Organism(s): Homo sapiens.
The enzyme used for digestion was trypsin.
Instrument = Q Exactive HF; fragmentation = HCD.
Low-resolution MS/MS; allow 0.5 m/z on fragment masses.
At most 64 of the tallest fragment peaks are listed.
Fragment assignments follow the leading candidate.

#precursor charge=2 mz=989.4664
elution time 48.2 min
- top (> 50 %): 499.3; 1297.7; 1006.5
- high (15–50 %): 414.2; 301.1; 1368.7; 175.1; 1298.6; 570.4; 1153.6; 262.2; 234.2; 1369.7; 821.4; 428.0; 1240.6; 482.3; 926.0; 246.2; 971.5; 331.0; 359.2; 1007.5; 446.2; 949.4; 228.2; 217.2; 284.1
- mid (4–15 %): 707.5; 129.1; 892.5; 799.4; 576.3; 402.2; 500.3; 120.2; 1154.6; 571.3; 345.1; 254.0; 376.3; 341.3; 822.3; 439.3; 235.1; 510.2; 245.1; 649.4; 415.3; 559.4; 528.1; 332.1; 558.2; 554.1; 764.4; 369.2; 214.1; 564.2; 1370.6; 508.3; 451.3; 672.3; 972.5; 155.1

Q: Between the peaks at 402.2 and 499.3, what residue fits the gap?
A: Difference 97.1, in line with proline (P) (residue mass 97.1).

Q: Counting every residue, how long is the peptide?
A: The peptide has 22 residues.

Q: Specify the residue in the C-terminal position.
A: R (arginine).

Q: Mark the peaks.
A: 175.1 y1 | 228.2 y2-H2O | 234.2 a2 | 245.1 b2-NH3 | 246.2 y2 | 262.2 b2 | 301.1 b3-H2O | 359.2 b4-NH3 | 376.3 b4 | 402.2 y4 | 446.2 b5-NH3 | 482.3 y5-NH3 | 499.3 y5 | 500.3 y5 isotope | 570.4 y6 | 571.3 y6 isotope | 649.4 y15++ | 707.5 y7 | 764.4 y8 | 821.4 y9 | 822.3 y9 isotope | 892.5 y10 | 949.4 y11 | 1006.5 y12 | 1007.5 y12 isotope | 1153.6 y13 | 1154.6 y13 isotope | 1240.6 y14 | 1297.7 y15 | 1298.6 y15 isotope | 1368.7 y16 | 1369.7 y16 isotope

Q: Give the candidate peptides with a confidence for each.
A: NFGGSFAGSFGGAGGHAPGVAR
Match probability: 99%

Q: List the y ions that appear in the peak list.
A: y1, y2, y4, y5, y6, y7, y8, y9, y10, y11, y12, y13, y14, y15 and y16.

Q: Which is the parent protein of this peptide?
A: Heterogeneous nuclear ribonucleoprotein M (HNRNPM, P52272), residues 629 to 650.